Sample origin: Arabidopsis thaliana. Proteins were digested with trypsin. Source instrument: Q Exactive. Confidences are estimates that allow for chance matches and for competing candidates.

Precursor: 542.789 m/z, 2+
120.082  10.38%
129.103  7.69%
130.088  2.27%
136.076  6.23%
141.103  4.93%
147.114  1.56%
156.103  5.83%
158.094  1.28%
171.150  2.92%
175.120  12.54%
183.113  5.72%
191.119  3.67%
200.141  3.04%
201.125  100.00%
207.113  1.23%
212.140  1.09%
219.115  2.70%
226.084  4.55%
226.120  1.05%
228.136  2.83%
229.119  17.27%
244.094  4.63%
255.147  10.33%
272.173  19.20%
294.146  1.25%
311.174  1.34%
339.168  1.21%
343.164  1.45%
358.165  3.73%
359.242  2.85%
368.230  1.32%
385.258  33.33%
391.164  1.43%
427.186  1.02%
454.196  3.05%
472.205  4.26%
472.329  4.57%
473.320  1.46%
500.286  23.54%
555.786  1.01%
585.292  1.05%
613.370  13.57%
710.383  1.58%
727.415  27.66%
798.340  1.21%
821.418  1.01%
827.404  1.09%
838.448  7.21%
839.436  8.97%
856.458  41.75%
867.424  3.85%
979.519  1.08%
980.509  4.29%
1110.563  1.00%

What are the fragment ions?
y1 (175.120) | y2 (272.173) | y3 (385.258) | y4 (500.286) | y5 (613.370) | y6 (727.415) | y7 (856.458) | b2 (229.119) | b3 (358.165) | b4 (472.205) | b5 (585.292) | y1-NH3 (158.094) | y2-NH3 (255.147) | y3-NH3 (368.230) | y6-NH3 (710.383) | y7-H2O (838.448) | y7-NH3 (839.436) | b4-H2O (454.196) | a2 (201.125) | internal NL-CO (200.141) | internal EN-H2O (226.084) | internal NL (228.136) | internal EN (244.094) | internal NLD (343.164)

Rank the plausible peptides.
DIENLDLPR (confidence 99%)

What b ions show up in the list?
b2, b3, b4 and b5.

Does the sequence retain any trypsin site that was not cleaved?
No missed sites.